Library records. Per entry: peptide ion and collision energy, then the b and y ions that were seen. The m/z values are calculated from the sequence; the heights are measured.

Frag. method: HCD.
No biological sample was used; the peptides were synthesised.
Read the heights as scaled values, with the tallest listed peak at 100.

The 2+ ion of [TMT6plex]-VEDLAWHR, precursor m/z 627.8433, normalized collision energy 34
175.119		100 [y1]
312.178		9 [y2]
329.239		17 [b1]
458.281		14 [b2]
540.787		5 [b7 2+]
573.308		98 [b3]
682.378		81 [y5]
686.392		23 [b4]
757.429		66 [b5]
797.405		13 [y6]
926.448		36 [y7]
943.509		58 [b6]
1080.568		34 [b7]

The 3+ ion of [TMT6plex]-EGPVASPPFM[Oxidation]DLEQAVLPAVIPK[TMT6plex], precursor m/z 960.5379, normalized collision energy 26
359.213		2 [b1]
376.276		4 [y1]
416.234		1 [b2]
427.289		12 [y6 2+]
473.328		48 [y2]
483.831		6 [y7 2+]
586.413		13 [y3]
612.355		7 [b4]
683.393		16 [b5]
685.481		5 [y4]
756.518		2 [y5]
770.425		45 [b6]
853.571		100 [y6]
966.655		17 [y7]
1065.723		7 [y8]
1111.599		4 [b9]
1136.760		2 [y9]
1258.634		5 [b10]
1373.661		4 [b11]
1486.745		4 [b12]
1615.787		6 [b13]

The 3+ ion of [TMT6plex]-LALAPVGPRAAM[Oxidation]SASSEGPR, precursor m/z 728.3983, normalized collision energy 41
175.119		23 [y1]
272.172		8 [y2]
329.193		94 [y3]
343.254		50 [b1]
414.291		59 [b2]
458.236		6 [y4]
527.375		58 [b3]
545.268		8 [y5]
552.858		7 [b9 2+]
598.413		100 [b4]
623.895		2 [b11 2+]
632.300		6 [y6]
695.465		5 [b5]
703.337		27 [y7]
790.369		17 [y8]
794.534		14 [b6]
851.555		8 [b7]
863.480		2 [b16 2+]

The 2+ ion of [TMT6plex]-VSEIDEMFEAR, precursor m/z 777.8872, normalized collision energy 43
175.119		81 [y1]
246.156		100 [y2]
329.239		40 [b1]
375.199		7 [y3]
416.271		19 [b2]
522.267		7 [y4]
545.313		48 [b3]
653.308		23 [y5]
658.397		14 [b4]
773.424		58 [b5]
782.350		50 [y6]
897.377		6 [y7]
902.467		52 [b6]
1010.461		7 [y8]
1033.507		17 [b7]
1139.504		3 [y9]
1180.576		4 [b8]
1226.536		12 [y10]
1309.618		1 [b9]
1380.655		4 [b10]

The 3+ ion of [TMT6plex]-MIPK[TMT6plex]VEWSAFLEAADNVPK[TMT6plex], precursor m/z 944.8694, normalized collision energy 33
361.211		17 [b1]
376.276		9 [y1]
464.806		4 [b4 2+]
473.328		100 [y2]
474.295		13 [b2]
514.341		5 [b5 2+]
572.397		7 [y3]
578.862		18 [b6 2+]
671.901		10 [b7 2+]
686.440		15 [y4]
715.418		20 [b8 2+]
750.936		32 [b9 2+]
801.467		11 [y5]
824.470		35 [b10 2+]
872.504		10 [y6]
881.012		20 [b11 2+]
928.605		2 [b4]
943.541		10 [y7]
945.534		47 [b12 2+]
981.052		13 [b13 2+]
1016.571		5 [b14 2+]
1072.584		7 [y8]
1074.084		11 [b15 2+]
1131.106		7 [b16 2+]
1131.630		7 [y16 2+]
1156.716		3 [b6]
1180.157		5 [y17 2+]
1180.640		9 [b17 2+]
1185.668		4 [y9]
1332.736		2 [y10]
1342.796		1 [b7]
1403.773		1 [y11]
1429.828		1 [b8]
1490.805		2 [y12]
1500.865		2 [b9]
1647.933		2 [b10]

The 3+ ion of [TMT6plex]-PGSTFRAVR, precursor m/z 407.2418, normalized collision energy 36
175.119		100 [y1]
274.187		6 [y2]
324.701		6 [y5 2+]
345.224		29 [y3]
375.224		3 [y6 2+]
384.244		27 [b2]
418.741		3 [y7 2+]
438.250		20 [b6 2+]
447.251		9 [y8 2+]
471.276		31 [b3]
473.769		7 [b7 2+]
572.324		24 [b4]
719.393		7 [b5]
893.495		7 [y8]

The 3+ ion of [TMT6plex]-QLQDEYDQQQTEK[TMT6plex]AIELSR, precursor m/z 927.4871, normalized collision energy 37
175.119		51 [y1]
262.151		16 [y2]
358.229		100 [b1]
375.235		46 [y3]
471.313		44 [b2]
504.278		27 [y4]
523.332		20 [y7 2+]
587.853		5 [y8 2+]
599.371		34 [b3]
617.362		16 [y5]
638.377		11 [y9 2+]
688.399		23 [y6]
702.406		9 [y10 2+]
714.398		73 [b4]
766.436		7 [y11 2+]
830.465		51 [y12 2+]
843.441		47 [b5]
887.978		5 [y13 2+]
969.510		9 [y14 2+]
1006.504		17 [b6]
1034.031		13 [y15 2+]
1045.657		10 [y7]
1047.031		7 [b13 2+]
1082.550		5 [b14 2+]
1091.545		6 [y16 2+]
1121.531		47 [b7]
1139.092		5 [b15 2+]
1155.574		5 [y17 2+]
1174.699		7 [y8]
1203.613		8 [b16 2+]
1212.116		9 [y18 2+]
1249.590		7 [b8]
1275.747		8 [y9]
1303.671		12 [b18 2+]
1377.648		4 [b9]
1403.806		7 [y10]

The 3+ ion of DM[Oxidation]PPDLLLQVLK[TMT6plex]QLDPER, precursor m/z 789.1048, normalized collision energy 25
175.119		2 [y1]
263.070		29 [b2]
360.122		2 [b3]
401.214		16 [y3]
516.241		2 [y4]
614.367		4 [y8 2+]
727.930		4 [y10 2+]
757.384		2 [y6]
784.472		5 [y11 2+]
841.014		5 [y12 2+]
897.556		5 [y13 2+]
955.070		4 [y14 2+]
1003.596		24 [y15 2+]
1052.122		100 [y16 2+]